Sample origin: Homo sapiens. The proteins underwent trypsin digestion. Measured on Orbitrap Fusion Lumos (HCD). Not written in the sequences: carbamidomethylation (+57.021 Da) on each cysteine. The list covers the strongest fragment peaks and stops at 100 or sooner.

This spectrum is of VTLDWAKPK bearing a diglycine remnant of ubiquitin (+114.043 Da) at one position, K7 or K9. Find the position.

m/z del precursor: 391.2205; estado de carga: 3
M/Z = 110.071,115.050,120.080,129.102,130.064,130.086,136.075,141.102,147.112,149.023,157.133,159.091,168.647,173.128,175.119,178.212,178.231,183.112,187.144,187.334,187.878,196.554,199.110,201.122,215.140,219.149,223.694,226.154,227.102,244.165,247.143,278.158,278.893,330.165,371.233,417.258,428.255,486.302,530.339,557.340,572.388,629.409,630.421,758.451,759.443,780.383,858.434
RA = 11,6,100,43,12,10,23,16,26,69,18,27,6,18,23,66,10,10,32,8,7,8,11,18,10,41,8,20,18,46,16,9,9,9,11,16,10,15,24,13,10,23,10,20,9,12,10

Assigned site K7: VTLDWAK(gg)PK. The fragment evidence, y1 at 147.112 and y2 at 244.165, agrees with K7 but not with K9.

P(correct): 0.99
Fragment matches: y1 147.112, y2 244.165, y3 486.302, y4 557.340, y6 858.434, b2 201.122, y1-H2O 129.102, y1-NH3 130.086, y2-H2O 226.154, b2-H2O 183.112, a2 173.128, int TLD 330.165, imm(W) 159.091